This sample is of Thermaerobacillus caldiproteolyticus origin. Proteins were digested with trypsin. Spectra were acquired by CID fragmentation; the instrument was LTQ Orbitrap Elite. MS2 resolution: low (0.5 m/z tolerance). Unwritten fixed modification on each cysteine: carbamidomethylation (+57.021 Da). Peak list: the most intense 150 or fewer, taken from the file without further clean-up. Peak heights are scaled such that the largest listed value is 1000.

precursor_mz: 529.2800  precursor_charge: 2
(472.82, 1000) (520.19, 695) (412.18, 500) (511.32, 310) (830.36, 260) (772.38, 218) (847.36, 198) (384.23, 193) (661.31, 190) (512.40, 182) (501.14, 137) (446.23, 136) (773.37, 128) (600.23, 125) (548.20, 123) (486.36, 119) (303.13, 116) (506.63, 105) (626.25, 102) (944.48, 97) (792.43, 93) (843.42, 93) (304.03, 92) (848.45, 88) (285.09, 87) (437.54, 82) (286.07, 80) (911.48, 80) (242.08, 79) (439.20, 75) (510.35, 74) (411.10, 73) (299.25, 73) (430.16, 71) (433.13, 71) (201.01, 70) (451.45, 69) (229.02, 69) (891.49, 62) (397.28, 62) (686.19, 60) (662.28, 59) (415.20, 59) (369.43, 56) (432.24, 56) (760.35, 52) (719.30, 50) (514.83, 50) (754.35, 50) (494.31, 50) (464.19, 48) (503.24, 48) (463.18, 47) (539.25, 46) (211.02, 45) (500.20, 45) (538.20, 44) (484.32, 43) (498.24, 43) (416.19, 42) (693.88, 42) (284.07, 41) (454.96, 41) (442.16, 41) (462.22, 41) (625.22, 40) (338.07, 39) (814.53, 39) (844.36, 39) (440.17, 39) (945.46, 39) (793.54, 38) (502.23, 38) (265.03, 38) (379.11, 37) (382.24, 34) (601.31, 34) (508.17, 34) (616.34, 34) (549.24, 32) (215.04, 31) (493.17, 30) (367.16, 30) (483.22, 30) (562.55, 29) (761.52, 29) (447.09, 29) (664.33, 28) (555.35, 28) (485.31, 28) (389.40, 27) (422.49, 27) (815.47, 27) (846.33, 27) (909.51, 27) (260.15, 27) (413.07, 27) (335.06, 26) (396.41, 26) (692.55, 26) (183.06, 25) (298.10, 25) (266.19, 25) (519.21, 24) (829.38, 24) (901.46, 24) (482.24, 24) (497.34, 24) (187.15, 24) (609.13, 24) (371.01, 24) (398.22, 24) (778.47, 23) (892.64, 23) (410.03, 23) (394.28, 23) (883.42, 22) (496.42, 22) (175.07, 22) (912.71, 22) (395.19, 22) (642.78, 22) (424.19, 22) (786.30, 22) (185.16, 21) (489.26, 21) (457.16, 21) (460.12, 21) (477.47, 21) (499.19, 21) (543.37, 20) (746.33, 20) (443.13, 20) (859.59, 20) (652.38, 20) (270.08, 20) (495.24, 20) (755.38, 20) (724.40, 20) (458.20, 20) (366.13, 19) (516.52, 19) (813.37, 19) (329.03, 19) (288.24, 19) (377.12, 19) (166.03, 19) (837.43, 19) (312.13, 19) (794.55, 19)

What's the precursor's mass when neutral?
Multiplying (m/z − 1.00728) by 2 gives a neutral mass of 1056.545 Da.

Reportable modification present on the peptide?
None to report.

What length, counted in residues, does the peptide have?
9 residues.

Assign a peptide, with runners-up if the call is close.
IPSVLDEER
Confidence in the match: very strong
Close rivals: none

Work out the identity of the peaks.
y1 = 175.07, b2 = 211.02, b3 = 298.10, b4 = 397.28, b4 13C = 398.22, y3 = 433.13, y8++ = 472.82, b5 = 510.35, prec-H2O++ = 520.19, y4 = 548.20, y4 13C = 549.24, y5 = 661.31, y5 13C = 662.28, b7 = 754.35, b7 13C = 755.38, y6 = 760.35, y6 13C = 761.52, y7-H2O = 829.38, y7-NH3 = 830.36, y7 = 847.36, y7 13C = 848.45, b8 = 883.42, y8 = 944.48, y8 13C = 945.46

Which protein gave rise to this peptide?
Succinyl-diaminopimelate desuccinylase (HNR31_000615, A0A7W0BXB9), residues 27 to 35.

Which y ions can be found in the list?
y1, y3, y4, y5, y6, y7 and y8.

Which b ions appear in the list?
b2, b3, b4, b5, b7 and b8.